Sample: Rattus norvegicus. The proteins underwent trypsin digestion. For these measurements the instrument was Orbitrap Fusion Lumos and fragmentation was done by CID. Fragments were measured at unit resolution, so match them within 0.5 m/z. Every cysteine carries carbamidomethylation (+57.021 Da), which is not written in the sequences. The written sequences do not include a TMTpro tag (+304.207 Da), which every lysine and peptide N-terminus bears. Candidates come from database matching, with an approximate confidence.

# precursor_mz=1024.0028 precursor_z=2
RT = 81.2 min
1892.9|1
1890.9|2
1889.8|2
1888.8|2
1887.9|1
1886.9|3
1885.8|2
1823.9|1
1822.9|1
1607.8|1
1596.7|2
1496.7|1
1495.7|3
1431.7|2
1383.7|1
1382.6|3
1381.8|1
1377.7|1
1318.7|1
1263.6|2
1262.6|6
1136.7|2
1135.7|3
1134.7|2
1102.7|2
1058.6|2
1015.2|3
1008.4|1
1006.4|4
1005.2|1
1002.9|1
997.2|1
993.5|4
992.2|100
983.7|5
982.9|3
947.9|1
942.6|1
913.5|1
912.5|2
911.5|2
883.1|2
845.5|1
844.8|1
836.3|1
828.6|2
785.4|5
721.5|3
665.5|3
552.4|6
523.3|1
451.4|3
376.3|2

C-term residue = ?
K = lysine.

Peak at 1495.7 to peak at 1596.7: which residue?
For a gap of 101.0, the match is threonine (T), with residue mass 101.0.

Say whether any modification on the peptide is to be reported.
Yes. Present: oxidation on M3.

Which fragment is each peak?
451.4 y1; 552.4 y2; 665.5 y3; 828.6 y4; 1262.6 y7; 785.4 b4; 1382.6 b8; 1495.7 b9; 1596.7 b10; 1015.2 parent-H2O++; 1263.6 y7 iso1; 1383.7 b8 iso1; 1496.7 b9 iso1

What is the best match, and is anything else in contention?
AFM(+15.99)DCCNYITK (firm, 99%)

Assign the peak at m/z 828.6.
m/z 828.6: y4, the last 4 residues (YITK), charge 1+.

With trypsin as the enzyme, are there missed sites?
The peptide contains none.